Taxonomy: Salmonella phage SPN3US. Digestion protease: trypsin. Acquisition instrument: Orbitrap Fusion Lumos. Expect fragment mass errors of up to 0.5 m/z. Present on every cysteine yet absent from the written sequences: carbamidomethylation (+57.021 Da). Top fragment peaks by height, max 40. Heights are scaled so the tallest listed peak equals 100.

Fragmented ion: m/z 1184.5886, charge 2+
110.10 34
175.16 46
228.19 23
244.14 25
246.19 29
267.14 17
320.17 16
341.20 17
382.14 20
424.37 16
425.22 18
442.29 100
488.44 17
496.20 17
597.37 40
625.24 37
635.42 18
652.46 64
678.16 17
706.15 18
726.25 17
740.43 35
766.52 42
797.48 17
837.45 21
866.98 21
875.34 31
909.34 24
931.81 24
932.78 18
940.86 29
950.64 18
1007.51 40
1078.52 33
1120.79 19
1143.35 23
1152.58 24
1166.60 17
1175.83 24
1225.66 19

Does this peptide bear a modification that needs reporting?
Yes, list oxidation on M11.

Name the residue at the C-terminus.
The residue is arginine (R).

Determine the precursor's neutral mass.
Neutral mass = 2 × (m/z − 1.00728) = 2367.163 Da.

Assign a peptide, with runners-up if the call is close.
ASSIEHDGQAM[+15.9949]FAGLANPLPVAR
Reliability: very strong, 99%
Could also be: none

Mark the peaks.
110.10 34 Imm-H
175.16 46 y1
228.19 23 b3-H2O or y2-H2O
244.14 25 ?
246.19 29 y2 or b3
267.14 17 ?
320.17 16 ?
341.20 17 b4-H2O
382.14 20 ?
424.37 16 y4-H2O
425.22 18 y4-NH3
442.29 100 y4
488.44 17 b5
496.20 17 ?
597.37 40 a6
625.24 37 b6
635.42 18 y6-NH3
652.46 64 y6
678.16 17 ?
706.15 18 ?
726.25 17 ?
740.43 35 b7
766.52 42 y7
797.48 17 b8
837.45 21 y8
866.98 21 ?
875.34 31 ?
909.34 24 ?
931.81 24 ?
932.78 18 ?
940.86 29 y18^2+
950.64 18 y9
1007.51 40 y10
1078.52 33 y11
1120.79 19 ?
1143.35 23 b11
1152.58 24 ?
1166.60 17 ?
1175.83 24 precursor-H2O^2+
1225.66 19 y12